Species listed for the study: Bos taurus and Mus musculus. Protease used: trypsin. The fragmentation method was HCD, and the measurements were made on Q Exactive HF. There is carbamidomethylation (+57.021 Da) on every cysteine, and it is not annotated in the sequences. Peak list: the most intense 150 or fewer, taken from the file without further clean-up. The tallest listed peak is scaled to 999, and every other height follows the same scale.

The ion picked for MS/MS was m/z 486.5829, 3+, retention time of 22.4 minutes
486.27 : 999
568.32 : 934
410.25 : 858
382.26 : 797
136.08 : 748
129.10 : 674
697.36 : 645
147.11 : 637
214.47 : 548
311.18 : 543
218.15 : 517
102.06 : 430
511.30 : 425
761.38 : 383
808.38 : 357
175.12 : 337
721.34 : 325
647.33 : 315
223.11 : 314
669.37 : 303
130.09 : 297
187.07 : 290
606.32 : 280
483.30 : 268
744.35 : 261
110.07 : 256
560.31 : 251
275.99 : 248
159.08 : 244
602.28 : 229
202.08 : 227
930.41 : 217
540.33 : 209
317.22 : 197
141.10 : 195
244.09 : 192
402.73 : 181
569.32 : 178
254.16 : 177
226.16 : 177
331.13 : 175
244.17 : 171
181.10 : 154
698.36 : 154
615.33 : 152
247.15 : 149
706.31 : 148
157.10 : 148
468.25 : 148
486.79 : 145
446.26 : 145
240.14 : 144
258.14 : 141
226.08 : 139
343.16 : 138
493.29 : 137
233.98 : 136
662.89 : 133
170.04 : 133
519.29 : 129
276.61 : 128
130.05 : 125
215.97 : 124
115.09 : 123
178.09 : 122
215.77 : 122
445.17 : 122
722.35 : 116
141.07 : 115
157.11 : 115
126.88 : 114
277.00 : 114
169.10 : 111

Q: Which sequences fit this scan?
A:
* RPGVTGENSNEVAK - 99%

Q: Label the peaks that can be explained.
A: 147.11 is y1 | 218.15 is y2 | 317.22 is y3 | 446.26 is y4 | 560.31 is y5 | 647.33 is y6 | 761.38 is y7 | 254.16 is b2 | 311.18 is b3 | 410.25 is b4 | 511.30 is b5 | 568.32 is b6 | 697.36 is b7 | 129.10 is y1-H2O | 130.09 is y1-NH3 | 744.35 is y7-NH3 | 930.41 is y9-NH3 | 493.29 is b5-H2O | 247.15 is b5-H2O^2 | 382.26 is a4 | 483.30 is a5 | 540.33 is a6 | 669.37 is a7 | 240.14 is internal GVT-H2O | 258.14 is internal GVT | 331.13 is internal ENS | 343.16 is internal NEV | 445.17 is internal ENSN | 102.06 is imm E | 569.32 is b6 M+1 | 698.36 is b7 M+1

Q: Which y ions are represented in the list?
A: y1, y2, y3, y4, y5, y6 and y7.

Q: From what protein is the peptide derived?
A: Pogo transposable element with ZNF domain (Pogz, Q8BZH4, Mus musculus), residues 306 to 319 (other genes whose proteins hold it: 1).